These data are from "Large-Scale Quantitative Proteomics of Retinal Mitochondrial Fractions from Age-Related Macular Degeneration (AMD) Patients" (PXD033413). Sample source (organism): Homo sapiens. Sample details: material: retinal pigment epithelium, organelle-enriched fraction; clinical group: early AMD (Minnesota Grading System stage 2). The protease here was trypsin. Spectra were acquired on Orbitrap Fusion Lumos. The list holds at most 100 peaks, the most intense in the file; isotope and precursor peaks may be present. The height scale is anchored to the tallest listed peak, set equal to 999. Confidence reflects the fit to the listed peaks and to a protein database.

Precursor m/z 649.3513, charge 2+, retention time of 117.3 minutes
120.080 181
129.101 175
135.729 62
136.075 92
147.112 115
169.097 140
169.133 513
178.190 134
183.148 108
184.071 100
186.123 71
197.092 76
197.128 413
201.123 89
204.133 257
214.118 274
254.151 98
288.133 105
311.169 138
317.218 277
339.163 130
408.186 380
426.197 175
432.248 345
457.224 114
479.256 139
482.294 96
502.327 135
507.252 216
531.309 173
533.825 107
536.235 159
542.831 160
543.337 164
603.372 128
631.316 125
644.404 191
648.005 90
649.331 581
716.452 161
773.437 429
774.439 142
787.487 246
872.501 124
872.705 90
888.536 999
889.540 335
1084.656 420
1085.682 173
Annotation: y(7) 773.437, a(2) 197.128, b(5)-H2O 408.186, y(4) 432.248, y(3) 317.218, y(2) 204.133, b(6)-H2O 507.252, y(6) 644.404, b(5) 426.197, y(1)-H2O 129.101, y(5) 531.309, y(7) 13C 774.439, b(4) 339.163, y(8) 872.501, y(1) 147.112, int. ELVD 457.224, a(3) 254.151, y(2)-H2O 186.123
Possible sequences: {"(pyro)-QLGGSVELVDIGK": 0.99}
Elemental formula: C57H96N14O20 | Calculated mass: 1296.6925 Da | Precursor mass error: -3.5 ppm | Matched intensity: 38% | Cleavages seen: 9 of 12 | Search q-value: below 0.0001 | Taxon: Homo sapiens | Measured neutral mass: 1296.688 Da
Apparently also in the isolation window: VNPVTALTLLEK/2 at m/z 649.39, with b(2) 214.118, b(3) 311.169, y(5) 603.372, y(6) 716.452, y(7) 787.487, y(8) 888.536, y(10) 1084.656